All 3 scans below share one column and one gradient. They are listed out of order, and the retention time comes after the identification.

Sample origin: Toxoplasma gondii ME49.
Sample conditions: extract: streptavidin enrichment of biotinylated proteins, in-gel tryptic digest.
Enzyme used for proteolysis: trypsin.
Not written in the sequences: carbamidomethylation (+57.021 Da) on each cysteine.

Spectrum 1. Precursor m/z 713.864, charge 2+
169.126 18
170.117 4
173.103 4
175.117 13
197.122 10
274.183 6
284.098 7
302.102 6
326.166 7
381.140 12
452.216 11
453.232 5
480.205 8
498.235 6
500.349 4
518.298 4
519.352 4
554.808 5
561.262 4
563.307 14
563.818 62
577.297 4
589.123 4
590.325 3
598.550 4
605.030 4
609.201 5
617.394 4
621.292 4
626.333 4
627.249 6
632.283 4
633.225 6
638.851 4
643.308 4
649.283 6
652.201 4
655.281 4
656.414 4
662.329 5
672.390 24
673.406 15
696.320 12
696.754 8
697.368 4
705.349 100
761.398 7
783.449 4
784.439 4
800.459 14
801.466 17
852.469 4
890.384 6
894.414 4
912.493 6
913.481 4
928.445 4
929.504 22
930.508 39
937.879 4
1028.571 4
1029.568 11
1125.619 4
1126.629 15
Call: EGDPVQ(deam)QGDLLVR
Assignment confidence: almost certain
Peak annotations:
705.35	prec-NH3++
672.39	y_6+
929.50	y_8+
563.31	y_10++
800.46	y_7+
175.12	y_1+
381.14	b_4-H2O+
480.21	b_5-H2O+
326.17	internal-PVQ(deam)
912.49	y_8-NH3+
274.18	y_2+
302.10	b_3+
627.25	b_6+
554.81	y_10-NH3++
1125.62	y_10+
1028.57	y_9+
783.45	y_7-NH3+
500.35	y_4+
Retention time: 45.3 min

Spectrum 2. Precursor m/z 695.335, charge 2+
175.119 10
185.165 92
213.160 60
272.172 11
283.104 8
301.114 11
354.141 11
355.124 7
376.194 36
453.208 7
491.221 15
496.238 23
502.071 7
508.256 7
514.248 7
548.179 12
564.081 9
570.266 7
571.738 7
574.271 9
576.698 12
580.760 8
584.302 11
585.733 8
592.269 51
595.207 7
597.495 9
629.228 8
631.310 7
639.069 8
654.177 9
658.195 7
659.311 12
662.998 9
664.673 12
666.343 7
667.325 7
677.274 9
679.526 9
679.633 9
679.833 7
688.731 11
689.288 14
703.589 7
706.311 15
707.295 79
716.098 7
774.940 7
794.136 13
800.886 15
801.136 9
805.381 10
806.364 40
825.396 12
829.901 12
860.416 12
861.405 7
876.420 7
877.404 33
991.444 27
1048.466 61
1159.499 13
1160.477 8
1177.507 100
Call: LVEGNAVDTN(deam)NSR
Assignment confidence: almost certain
Peak annotations:
1177.51	y_11+
185.17	a_2+
707.30	y_6+
1048.47	y_10+
213.16	b_2+
592.27	y_5+
806.36	y_7+
376.19	y_3+
877.40	y_8+
991.44	y_9+
496.24	b_5-NH3+
491.22	y_4+
689.29	y_6-H2O+
1159.50	y_11-H2O+
584.30	b_6+
301.11	internal-EGN
175.12	y_1+
1160.48	y_11-NH3+
283.10	internal-EGN-H2O
666.34	b_7-NH3+
Retention time: 19.2 min

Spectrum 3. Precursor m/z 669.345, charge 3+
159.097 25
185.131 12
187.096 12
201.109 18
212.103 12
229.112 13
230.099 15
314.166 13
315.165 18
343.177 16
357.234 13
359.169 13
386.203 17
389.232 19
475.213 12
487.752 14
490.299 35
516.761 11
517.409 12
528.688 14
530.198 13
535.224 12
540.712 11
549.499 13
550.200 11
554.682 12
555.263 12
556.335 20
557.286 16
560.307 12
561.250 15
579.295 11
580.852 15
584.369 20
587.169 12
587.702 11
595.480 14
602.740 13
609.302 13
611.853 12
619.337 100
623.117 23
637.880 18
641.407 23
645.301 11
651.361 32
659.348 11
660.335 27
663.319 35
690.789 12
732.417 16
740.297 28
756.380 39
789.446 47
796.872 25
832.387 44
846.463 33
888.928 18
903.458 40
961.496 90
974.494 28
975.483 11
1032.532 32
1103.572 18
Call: LKENAEAFAAN(deam)GGIETTIR
Assignment confidence: almost certain
Peak annotations:
619.34	y_5+
961.50	y_9+
789.45	y_7+
903.46	b_8+
756.38	b_7+
490.30	y_4+
846.46	y_8+
1032.53	y_10+
974.49	b_9+
1103.57	y_11+
343.18	b_6++
732.42	y_6+
487.75	b_9++
609.30	b_12++
516.76	y_10++
Retention time: 44.3 min